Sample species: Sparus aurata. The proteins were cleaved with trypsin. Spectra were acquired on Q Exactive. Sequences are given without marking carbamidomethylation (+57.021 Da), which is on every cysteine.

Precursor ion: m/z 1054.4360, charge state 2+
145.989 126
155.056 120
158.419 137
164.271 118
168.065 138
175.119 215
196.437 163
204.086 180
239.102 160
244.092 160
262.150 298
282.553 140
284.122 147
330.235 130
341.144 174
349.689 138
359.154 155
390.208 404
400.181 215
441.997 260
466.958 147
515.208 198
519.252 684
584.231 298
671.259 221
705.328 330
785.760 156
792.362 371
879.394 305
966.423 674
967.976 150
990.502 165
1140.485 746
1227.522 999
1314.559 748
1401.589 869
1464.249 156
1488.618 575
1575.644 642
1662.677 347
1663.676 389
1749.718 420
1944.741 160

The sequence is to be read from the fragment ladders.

The precursor m/z of 1054.4360 at charge 2+ translates to a neutral mass of 2106.857 Da.

y ladder (C-terminus first), start = water + proton (19.018):
y1 175.119: +156.101 = R
y2 262.150: +87.031 = S
y3 390.208: +128.058 = Q
y4 519.252: +129.044 = E
y5 705.328: +186.076 = W
y6 792.362: +87.034 = S
y7 879.394: +87.032 = S
y8 966.423: +87.029 = S
y10 1140.485: +174.062 = a mass that would fit S + S
y11 1227.522: +87.037 = S
y12 1314.559: +87.037 = S
y13 1401.589: +87.030 = S
y14 1488.618: +87.029 = S
y15 1575.644: +87.026 = S
y16 1662.677: +87.033 = S
y17 1749.718: +87.041 = S
What is left from the last y ion to MH+: 358.15 = an unread stretch

These steps get as far as <358.15>SSSSSSS<174.062>SSSWEQSR, leaving the gaps open.

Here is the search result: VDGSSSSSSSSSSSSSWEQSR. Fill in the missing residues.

VDGS accounts for the 358.15 gap (calc. 358.149).
SS accounts for the 174.062 gap (calc. 174.064).
The whole peptide comes to 2106.857 Da, against 2106.857 measured.

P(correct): 99%
What each peak is:
y1 +R: 175.119
y2 +S: 262.150
y3 +Q: 390.208
y4 +E: 519.252
y5 +W: 705.328
y6 +S: 792.362
y7 +S: 879.394
y8 +S: 966.423
y10 +SS: 1140.485
y11 +S: 1227.522
y12 +S: 1314.559
y13 +S: 1401.589
y14 +S: 1488.618
y15 +S: 1575.644
y16 +S: 1662.677
y17 +S: 1749.718
b4: 359.154
b4-H2O: 341.144
b6-H2O: 515.208
y16 isotope: 1663.676